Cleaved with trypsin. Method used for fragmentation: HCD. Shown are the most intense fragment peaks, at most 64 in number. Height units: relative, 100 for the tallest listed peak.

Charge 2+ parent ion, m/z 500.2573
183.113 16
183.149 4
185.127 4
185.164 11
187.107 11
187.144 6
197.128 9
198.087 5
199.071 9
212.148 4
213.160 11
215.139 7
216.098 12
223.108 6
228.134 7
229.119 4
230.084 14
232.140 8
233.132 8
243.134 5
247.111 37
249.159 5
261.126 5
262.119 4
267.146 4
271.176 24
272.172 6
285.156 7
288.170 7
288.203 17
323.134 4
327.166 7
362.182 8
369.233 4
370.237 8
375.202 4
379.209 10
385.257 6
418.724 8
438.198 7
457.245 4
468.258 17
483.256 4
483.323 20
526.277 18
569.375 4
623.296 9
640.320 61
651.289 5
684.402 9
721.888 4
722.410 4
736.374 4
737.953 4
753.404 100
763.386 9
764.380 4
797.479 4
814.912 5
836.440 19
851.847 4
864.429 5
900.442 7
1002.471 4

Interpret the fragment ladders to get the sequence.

For precursor m/z 500.2573 and charge 2+: neutral mass 998.500 Da.

y ladder as read from the C-terminus, with water plus a proton (19.018) as the base:
y2 232.140: +213.122 = perhaps G + R, or N + V (order unknown)
y3 379.209: +147.069 = F
y4 526.277: +147.068 = F
y5 640.320: +114.043 = N
y6 753.404: +113.084 = L/I
y7 900.442: +147.038 = M(+15.99)
Mass difference, last y ion to MH+: 99.07 = V

Putting the steps together: VM(+15.99)LNFF{213.122}. This is not a full sequence. Leu and Ile weigh the same, so both are written L.

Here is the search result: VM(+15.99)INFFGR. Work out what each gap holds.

GR weighs 213.123, for the gap of 213.122.
Peptide mass: 998.501 Da (calculated).

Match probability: 0.99
Fragment ions: b2-CH4SO (183.113) | y2 (232.140) | b2 (247.111) | y3-NH3 (362.182) | int. INF (375.202) | y3 (379.209) | precursor-CH4SO²⁺ (468.258) | y4 (526.277) | y5-NH3 (623.296) | y5 (640.320) | y6-NH3 (736.374) | y6 (753.404) | y7-CH4SO (836.440) | y7 (900.442)